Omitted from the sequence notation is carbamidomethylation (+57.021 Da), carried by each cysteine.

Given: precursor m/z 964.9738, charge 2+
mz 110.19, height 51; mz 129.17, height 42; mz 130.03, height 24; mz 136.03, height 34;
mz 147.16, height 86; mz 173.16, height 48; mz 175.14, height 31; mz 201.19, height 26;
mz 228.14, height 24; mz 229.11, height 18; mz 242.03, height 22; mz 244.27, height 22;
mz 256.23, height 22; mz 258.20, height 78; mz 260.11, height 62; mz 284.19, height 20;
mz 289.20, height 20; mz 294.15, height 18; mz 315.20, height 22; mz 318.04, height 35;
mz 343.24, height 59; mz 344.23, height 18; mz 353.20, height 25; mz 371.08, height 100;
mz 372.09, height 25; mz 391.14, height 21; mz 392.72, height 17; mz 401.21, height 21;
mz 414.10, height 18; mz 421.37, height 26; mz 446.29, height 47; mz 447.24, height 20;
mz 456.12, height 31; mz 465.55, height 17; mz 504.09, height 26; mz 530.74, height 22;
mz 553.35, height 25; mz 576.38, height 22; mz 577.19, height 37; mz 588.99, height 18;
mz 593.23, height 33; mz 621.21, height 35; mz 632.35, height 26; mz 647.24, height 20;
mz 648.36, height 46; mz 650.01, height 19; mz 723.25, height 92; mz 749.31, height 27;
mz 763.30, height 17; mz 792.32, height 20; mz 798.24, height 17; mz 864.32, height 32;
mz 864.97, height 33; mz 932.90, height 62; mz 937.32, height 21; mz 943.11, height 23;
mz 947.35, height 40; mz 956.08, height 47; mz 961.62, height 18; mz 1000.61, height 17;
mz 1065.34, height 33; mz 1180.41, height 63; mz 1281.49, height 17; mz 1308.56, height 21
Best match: SIGLIHQDNSTDAMGEIK
How sure: confident, 99%
Runners-up: nothing close
Modifications: none | Formula: C80H133N23O30S | Error: +1.1 ppm | Cleavages seen: 13 of 17 | Observed mass: 1927.933 Da | Order taken from the database: S1-I2, N9-T11, G15-E16
Fragment ions: imm H 110.19 | y1+ 147.16 | a2+ 173.16 | b2+ 201.19 | y2-H2O+ 242.03 | b3+ 258.20 | y2+ 260.11 | b4-H2O+ 353.20 | b4+ 371.08 | b4+ isotope 372.09 | y4+ 446.29 | y5+ 577.19 | b6+ 621.21 | y6+ 648.36 | y13++ 723.25 | b7+ 749.31 | y7+ 763.30 | y8+ or b8+ 864.32 | y16++ 864.97 | prec-H2O++ 956.08 | y10+ 1065.34 | y11+ 1180.41 | b12+ 1281.49 | y12+ 1308.56

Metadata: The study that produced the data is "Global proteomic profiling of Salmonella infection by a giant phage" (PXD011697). Material from Salmonella phage SPN3US was analysed. Experimental condition: material: cells; medium: M9CA medium with glucose. The sample was digested using trypsin. Tandem mass spectra were obtained on Orbitrap Fusion Lumos. Expect fragment mass errors of up to 0.5 m/z.